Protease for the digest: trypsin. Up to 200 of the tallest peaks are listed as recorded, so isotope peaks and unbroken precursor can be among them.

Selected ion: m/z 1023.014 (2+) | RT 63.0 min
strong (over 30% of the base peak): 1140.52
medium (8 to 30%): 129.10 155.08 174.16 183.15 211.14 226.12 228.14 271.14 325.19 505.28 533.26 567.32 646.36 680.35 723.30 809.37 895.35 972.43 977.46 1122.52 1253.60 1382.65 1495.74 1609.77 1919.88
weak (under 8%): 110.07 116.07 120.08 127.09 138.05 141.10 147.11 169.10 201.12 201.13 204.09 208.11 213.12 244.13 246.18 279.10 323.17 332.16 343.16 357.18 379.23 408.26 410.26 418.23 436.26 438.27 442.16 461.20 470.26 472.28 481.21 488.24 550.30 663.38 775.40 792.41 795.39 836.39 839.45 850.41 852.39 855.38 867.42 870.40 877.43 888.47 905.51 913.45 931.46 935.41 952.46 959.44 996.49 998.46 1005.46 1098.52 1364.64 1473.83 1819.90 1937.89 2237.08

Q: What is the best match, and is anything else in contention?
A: GPAPLNLEIPAYEFDGDKV
Match probability: 99%
Alternatives: n/a

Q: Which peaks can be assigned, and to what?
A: 246.18 y2, 418.23 y4, 533.26 y5, 809.37 y7, 972.43 y8, 1140.52 y10, 1253.60 y11, 1382.65 y12, 1495.74 y13, 1609.77 y14, 1819.90 y16, 155.08 b2, 226.12 b3, 323.17 b4, 550.30 b6, 663.38 b7, 905.51 b9, 1122.52 y10-18, 1364.64 y12-18, 208.11 b3-18, 646.36 b7-17, 775.40 b8-17, 888.47 b9-17, 127.09 a2, 141.10 int(PA-28), 169.10 int(PA), 183.15 int(PL-28), 211.14 int(PL), 244.13 int(DK), 325.19 int(PLN), 332.16 int(PAY), 357.18 int(NLE), 379.23 int(PAPL), 438.27 int(PLNL), 461.20 int(PAYE), 470.26 int(LNLE), 567.32 int(PLNLE), 723.30 int(PAYEFD), 120.08 Imm-F

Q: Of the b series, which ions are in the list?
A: b2, b3, b4, b6, b7 and b9.

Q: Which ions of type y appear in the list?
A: y2, y4, y5, y7, y8, y10, y11, y12, y13, y14 and y16.